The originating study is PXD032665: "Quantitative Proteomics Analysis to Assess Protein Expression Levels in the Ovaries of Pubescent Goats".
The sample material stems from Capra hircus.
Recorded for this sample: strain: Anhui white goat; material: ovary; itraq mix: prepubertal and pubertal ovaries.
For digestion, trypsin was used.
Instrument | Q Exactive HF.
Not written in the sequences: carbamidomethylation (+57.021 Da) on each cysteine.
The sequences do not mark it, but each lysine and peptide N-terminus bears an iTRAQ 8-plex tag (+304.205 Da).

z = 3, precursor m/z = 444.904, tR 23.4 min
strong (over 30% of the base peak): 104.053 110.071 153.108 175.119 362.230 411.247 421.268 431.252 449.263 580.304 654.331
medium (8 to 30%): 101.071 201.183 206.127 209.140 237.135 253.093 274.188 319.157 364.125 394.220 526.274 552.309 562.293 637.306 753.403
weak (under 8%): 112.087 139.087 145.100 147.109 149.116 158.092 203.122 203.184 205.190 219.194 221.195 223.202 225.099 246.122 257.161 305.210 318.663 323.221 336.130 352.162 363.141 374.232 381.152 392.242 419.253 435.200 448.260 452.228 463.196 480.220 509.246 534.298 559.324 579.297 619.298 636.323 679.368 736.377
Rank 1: GSMVQDHVR [99%]
Modifications: only the fixed ones; Calculated mass: 1331.6923 Da; Share of listed intensity explained: 82%; Bonds covered: 8 of 8; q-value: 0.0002
Peak annotations:
- b2, 449.263
- immonium M, 104.053
- immonium H, 110.071
- y3, 411.247
- b1, 362.230
- y1, 175.119
- b2-H2O, 431.252
- b3, 580.304
- y5, 654.331
- a2, 421.268
- a3, 552.309
- y4, 526.274
- y5-NH3, 637.306
- immonium Q, 101.071
- DH internal, 253.093
- y6, 753.403
- y2, 274.188
- b3-H2O, 562.293
- y5-NH3++, 319.157
- HV internal, 237.135
- y3-NH3, 394.220
- y3++, 206.127
- HV-CO internal, 209.140
- y5-H2O++, 318.663
- QDH internal, 381.152
- VQDH internal, 480.220
- y1-NH3, 158.092
- y5-H2O, 636.323
- tag ion, 305.210
- y2-NH3, 257.161
- y4-NH3, 509.246
- immonium R-NH3, 112.087
- DH-CO internal, 225.099
- y6-NH3, 736.377
- DHV internal, 352.162
- b4, 679.368